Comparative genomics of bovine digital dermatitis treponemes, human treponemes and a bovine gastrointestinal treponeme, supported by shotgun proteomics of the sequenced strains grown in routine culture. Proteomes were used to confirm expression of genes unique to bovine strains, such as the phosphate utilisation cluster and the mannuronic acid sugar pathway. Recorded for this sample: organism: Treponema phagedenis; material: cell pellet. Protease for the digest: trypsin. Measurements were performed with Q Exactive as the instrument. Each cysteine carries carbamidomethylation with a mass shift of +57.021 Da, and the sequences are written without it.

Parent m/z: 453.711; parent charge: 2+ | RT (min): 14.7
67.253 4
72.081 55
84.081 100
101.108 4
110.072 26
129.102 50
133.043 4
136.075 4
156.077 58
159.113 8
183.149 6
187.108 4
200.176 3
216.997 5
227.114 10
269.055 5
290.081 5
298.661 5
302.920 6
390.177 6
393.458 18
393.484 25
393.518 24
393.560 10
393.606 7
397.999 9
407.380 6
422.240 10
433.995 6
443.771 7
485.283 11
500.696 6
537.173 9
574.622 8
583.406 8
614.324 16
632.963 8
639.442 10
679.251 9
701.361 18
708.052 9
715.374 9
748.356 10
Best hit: KVCEYAH
Confidence: probable, 95%
Other contenders: -
PTMs: only the fixed ones | Formula: C39H59N11O12S | Intensity explained: 45% | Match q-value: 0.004 | Precursor neutral mass: 905.407 Da | Order not shown by the fragments: K1-V2, C3-E4
Assigned peaks: {"Imm-V": 72.081, "Imm-K-NH3": 84.081, "a(1)": 101.108, "Imm-H": 110.072, "Imm-C(cam)": 133.043, "Imm-Y": 136.075, "y(1)": 156.077, "a(2)": 200.176, "y(2)": 227.114, "y(3)": 390.177, "y(5)": 679.251}